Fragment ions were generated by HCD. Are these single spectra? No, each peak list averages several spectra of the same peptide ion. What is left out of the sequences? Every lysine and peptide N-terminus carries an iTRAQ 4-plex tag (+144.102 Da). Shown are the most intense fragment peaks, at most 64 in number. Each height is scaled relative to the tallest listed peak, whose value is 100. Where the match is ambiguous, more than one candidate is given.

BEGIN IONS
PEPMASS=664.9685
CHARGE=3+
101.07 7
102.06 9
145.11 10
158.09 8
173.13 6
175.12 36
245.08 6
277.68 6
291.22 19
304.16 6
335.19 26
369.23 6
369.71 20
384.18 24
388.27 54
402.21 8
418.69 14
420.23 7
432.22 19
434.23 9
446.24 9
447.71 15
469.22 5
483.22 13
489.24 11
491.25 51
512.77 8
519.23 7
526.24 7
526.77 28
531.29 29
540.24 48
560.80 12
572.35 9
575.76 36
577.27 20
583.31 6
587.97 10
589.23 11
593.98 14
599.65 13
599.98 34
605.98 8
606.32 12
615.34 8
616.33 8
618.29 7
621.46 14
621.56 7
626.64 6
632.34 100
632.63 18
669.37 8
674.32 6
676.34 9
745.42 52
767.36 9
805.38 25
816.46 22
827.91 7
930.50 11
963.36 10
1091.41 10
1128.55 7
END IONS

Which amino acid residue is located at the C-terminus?
Arginine, symbol R.

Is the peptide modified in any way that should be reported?
Yes, this peptide carries phosphorylation on S3 and phosphorylation on S6.

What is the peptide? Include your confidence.
LRS[Phospho]ADS[Phospho]ENALTVQER
Est. probability: 99%

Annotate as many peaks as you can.
101.07: imm Q
102.06: imm E
145.11: whole tag
158.09: y1-NH3
175.12: y1
277.68: b4-H3PO4²⁺
304.16: y2
335.19: b5-H3PO4²⁺
384.18: b5²⁺
418.69: b6-H3PO4²⁺
432.22: y3
483.22: b7-H3PO4²⁺
531.29: y4
540.24: b8-H3PO4²⁺
575.76: b9-H3PO4²⁺
589.23: b8²⁺
632.34: y5
745.42: y6
767.36: b5
816.46: y7
930.50: y8

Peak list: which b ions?
b5 and b8.

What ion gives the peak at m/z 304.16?
Identity of m/z 304.16: y2 - the last 2 residues (ER), charge 1+.

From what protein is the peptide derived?
Mitogen-activated protein kinase kinase kinase 3 (Map3k3, Q61084), residues 335 to 349.

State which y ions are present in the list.
y1, y2, y3, y4, y5, y6, y7 and y8.